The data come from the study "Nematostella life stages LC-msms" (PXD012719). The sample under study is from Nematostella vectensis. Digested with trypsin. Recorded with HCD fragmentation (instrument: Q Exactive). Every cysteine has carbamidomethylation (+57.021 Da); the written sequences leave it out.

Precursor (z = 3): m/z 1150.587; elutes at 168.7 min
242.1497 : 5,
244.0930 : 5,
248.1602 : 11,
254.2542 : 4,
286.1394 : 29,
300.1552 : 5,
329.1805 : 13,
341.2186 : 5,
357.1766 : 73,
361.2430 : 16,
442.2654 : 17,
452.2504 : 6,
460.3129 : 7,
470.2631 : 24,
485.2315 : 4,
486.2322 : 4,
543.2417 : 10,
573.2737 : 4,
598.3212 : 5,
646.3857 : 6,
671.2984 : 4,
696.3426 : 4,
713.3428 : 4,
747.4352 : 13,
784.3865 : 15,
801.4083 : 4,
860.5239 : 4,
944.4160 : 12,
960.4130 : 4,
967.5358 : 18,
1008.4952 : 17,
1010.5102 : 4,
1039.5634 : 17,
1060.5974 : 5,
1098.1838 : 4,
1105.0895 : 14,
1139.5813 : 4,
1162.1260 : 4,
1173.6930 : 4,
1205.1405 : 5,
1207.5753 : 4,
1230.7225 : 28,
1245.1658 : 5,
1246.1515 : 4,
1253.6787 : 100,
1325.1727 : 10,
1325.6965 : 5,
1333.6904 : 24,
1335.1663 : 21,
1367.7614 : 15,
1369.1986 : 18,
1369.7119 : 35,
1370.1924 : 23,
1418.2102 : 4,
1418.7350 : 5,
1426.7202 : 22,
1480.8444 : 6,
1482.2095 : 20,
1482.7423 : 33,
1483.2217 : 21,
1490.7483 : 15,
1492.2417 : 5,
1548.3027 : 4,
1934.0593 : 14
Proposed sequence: GLDAIQDACPSLMGSPEQVIHGIAEITWVLTK, 99%
PTMs: only the fixed ones
Calculated mass: 3448.7371 Da
Share of listed intensity explained: 77%
Backbone bonds with an ion: 22 of 31
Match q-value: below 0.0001
Source protein: Uncharacterized protein (NEMVEDRAFT_v1g240344, A7RS81)
Position in protein: 110-141
Species: Nematostella vectensis
Observed mass: 3448.739 Da
Ions assigned: {"242.1497": "internal IQ", "244.0930": "internal QD", "248.1602": "y2", "286.1394": "b3", "300.1552": "internal LDA", "329.1805": "a4", "341.2186": "internal QVI", "357.1766": "b4", "361.2430": "y3", "442.2654": "a5", "452.2504": "b5-H2O", "460.3129": "y4", "470.2631": "b5", "573.2737": "internal PSLMGS", "598.3212": "b6", "646.3857": "y5", "713.3428": "b7", "747.4352": "y6", "784.3865": "b8", "860.5239": "y7", "944.4160": "b9", "967.5358": "y17²⁺", "1039.5634": "y19²⁺", "1060.5974": "y9", "1105.0895": "y20²⁺", "1173.6930": "y10", "1205.1405": "y22²⁺", "1230.7225": "y11", "1245.1658": "y23-NH3²⁺", "1253.6787": "y23²⁺", "1325.1727": "y24-NH3²⁺", "1333.6904": "y24²⁺", "1367.7614": "y12", "1369.1986": "y25²⁺", "1369.7119": "y25²⁺+i", "1418.2102": "y26-NH3²⁺", "1426.7202": "y26²⁺", "1480.8444": "y13", "1482.2095": "y27-NH3²⁺", "1490.7483": "y27²⁺", "1934.0593": "y17"}